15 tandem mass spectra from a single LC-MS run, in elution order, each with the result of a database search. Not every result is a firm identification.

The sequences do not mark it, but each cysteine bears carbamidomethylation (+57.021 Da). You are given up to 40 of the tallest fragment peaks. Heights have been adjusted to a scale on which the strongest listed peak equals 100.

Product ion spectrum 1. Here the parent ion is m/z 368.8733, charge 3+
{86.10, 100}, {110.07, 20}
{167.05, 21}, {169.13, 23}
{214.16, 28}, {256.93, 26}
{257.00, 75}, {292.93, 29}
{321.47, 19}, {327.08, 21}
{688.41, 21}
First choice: LSSEGPVLFR
Confidence: about even
Could also be: none in contention
Assignments: 86.10 [immonium L/I], 688.41 [y6]

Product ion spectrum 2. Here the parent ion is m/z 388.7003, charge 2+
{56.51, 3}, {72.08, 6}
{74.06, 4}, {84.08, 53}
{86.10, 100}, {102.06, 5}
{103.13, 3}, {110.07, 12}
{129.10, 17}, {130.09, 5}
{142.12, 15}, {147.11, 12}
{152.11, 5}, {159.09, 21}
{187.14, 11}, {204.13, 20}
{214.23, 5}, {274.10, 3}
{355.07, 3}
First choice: no confident match

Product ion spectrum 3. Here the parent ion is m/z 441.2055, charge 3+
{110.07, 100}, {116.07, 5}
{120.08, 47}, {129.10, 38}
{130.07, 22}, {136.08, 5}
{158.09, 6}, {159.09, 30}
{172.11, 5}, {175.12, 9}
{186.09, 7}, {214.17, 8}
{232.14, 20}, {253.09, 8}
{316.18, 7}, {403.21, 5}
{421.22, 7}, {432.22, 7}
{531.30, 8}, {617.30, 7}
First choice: no peptide assigned

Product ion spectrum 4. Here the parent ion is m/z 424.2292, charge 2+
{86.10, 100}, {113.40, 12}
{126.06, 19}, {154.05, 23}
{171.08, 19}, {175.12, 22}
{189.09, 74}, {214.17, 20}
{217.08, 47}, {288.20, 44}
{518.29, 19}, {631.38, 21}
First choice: SEITELR
Confidence: highly likely
Could also be: none in contention
Modified residues: none
Assignments: 86.10 [immonium L/I], 175.12 [y1], 189.09 [a2], 217.08 [b2], 288.20 [y2], 518.29 [y4], 631.38 [y5]

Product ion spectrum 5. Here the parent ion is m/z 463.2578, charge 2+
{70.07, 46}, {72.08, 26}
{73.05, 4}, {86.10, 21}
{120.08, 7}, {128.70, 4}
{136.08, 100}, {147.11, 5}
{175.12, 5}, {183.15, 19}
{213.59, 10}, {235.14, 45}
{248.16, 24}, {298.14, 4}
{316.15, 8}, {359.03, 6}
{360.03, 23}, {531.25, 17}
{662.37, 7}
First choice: unknown

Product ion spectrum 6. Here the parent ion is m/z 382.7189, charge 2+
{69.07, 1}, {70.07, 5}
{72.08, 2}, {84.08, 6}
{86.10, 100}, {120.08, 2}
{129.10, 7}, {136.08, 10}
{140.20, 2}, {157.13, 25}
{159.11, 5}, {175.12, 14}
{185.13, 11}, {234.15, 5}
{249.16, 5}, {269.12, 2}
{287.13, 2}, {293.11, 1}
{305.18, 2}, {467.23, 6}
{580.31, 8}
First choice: unknown

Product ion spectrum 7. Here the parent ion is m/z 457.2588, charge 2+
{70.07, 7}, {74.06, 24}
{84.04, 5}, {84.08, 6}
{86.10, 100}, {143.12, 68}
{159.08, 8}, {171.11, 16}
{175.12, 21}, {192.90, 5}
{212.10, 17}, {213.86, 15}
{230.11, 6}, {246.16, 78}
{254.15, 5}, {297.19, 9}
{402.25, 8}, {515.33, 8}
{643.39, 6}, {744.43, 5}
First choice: unknown

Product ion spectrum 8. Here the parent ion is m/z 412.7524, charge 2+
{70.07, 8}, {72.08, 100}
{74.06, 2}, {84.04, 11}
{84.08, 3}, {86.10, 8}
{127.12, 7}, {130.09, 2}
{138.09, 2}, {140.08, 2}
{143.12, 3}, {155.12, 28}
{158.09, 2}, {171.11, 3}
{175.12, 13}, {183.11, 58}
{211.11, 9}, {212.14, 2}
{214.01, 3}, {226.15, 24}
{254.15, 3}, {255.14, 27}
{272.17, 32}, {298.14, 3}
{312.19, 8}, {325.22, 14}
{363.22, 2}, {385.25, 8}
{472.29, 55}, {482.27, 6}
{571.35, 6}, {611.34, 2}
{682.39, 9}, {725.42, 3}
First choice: unassigned

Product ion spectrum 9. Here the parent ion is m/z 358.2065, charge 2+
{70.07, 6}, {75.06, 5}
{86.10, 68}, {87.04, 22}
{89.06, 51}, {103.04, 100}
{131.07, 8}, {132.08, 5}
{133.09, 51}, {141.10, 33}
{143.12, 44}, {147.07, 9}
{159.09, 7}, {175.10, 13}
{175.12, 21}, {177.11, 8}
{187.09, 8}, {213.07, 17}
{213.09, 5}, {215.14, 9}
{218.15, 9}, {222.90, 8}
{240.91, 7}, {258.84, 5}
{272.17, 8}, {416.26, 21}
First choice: unidentified

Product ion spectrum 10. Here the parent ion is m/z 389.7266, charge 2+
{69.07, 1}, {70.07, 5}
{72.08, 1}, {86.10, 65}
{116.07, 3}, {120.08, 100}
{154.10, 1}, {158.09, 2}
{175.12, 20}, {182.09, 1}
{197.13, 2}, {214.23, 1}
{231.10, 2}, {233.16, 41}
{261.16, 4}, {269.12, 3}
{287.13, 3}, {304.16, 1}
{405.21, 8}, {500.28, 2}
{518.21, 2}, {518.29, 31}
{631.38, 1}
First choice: unknown

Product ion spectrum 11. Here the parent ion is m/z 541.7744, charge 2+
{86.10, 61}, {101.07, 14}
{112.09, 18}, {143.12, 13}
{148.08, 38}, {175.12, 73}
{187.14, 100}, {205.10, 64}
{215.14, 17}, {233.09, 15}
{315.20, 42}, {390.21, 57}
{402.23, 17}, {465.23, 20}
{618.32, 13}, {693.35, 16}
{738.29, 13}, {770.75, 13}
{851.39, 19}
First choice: no peptide assigned

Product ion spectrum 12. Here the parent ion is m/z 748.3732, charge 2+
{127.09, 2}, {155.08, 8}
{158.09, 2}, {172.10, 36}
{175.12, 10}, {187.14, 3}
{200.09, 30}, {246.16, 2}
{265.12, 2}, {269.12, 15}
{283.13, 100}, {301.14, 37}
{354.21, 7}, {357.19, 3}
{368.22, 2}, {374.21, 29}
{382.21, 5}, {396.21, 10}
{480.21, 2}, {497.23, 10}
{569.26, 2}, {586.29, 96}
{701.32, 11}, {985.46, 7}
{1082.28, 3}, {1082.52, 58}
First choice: none found

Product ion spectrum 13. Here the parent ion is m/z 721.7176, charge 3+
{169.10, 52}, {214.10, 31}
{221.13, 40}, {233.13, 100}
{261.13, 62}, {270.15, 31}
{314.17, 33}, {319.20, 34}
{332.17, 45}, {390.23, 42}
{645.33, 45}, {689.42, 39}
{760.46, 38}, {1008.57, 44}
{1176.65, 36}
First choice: M(+15.99)LAELAVNEPATFASLVATAK
Confidence: highly likely
Could also be: none in contention
Modified residues: oxidation on M1
Assignments: 169.10 [int PA], 233.13 [a2], 261.13 [b2], 270.15 [int PAT], 314.17 [int LAE], 319.20 [y3], 332.17 [b3], 390.23 [y4], 645.33 [b6], 689.42 [y7], 760.46 [y8], 1008.57 [y10], 1176.65 [y12]

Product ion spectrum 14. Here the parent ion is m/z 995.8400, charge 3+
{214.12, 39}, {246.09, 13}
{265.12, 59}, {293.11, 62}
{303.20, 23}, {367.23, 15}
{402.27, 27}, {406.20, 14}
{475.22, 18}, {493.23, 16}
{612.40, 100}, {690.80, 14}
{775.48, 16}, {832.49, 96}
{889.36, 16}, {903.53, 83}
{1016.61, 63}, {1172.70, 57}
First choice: no reliable match

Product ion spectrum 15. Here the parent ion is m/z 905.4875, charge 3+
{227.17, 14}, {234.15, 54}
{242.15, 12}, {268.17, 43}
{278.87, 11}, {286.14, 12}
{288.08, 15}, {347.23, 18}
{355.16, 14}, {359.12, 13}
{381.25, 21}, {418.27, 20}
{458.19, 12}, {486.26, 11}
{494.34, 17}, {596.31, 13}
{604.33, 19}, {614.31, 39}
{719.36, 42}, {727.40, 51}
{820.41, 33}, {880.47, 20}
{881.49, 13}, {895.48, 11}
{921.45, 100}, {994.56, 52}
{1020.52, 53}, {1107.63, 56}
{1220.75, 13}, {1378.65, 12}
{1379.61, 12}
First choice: no peptide assigned

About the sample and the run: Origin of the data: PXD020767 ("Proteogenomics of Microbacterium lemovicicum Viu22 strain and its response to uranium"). Organism of origin: Microbacterium sp. LEw-1055. Proteins separated by SDS-PAGE, bands sliced and digested with trypsin; peptides analysed by nanoLC-MS/MS on a Q Exactive HF with a 180-min gradient. Recorded for this sample: strain: Viu22. The digest was prepared with trypsin. Mass spectrometer used: Q Exactive HF.